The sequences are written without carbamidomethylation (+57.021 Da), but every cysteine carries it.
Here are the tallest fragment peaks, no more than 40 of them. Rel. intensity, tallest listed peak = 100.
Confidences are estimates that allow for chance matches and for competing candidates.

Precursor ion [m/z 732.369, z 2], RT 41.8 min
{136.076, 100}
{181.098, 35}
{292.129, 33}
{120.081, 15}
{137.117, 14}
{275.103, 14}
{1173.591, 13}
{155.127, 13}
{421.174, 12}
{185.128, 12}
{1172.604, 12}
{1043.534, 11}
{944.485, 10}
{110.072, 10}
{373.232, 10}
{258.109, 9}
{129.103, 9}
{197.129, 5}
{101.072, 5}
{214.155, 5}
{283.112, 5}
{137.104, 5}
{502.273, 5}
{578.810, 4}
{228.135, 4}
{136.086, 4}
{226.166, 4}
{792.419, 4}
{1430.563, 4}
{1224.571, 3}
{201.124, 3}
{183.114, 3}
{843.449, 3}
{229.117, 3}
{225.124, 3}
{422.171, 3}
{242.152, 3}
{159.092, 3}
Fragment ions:
- y1, 155.127
- y2, 226.166
- y3, 373.232
- y4, 502.273
- y7, 843.449
- y8, 944.485
- y10, 1172.604
- b2, 292.129
- b3, 421.174
- y1-H2O, 137.117
- b2-NH3, 275.103
- internal VT-H2O, 183.114
- internal VT, 201.124
- internal NL, 228.135
- internal EV, 229.117
- internal QE, 258.109
- Q immonium, 101.072
- F immonium, 120.081
- Y immonium, 136.076
Match: YQEVTNNLEFAK[Label:13C(6)15N(2)]
Posterior probability: 0.99
Next best: none found
Molecular formula: C59[13C]6H98N14[15N]2O22
Calculated monoisotopic mass: 1462.7184 Da
Explained intensity: 66%
Backbone bonds with an ion: 8 of 11
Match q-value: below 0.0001
Neutral mass: 1462.723 Da
Order not shown by the fragments: Y1-Q2, N6-L8

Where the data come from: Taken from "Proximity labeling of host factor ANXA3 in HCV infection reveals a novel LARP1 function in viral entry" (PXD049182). Peptides were generated by digestion with trypsin. Fragmentation by HCD; spectra measured on Q Exactive.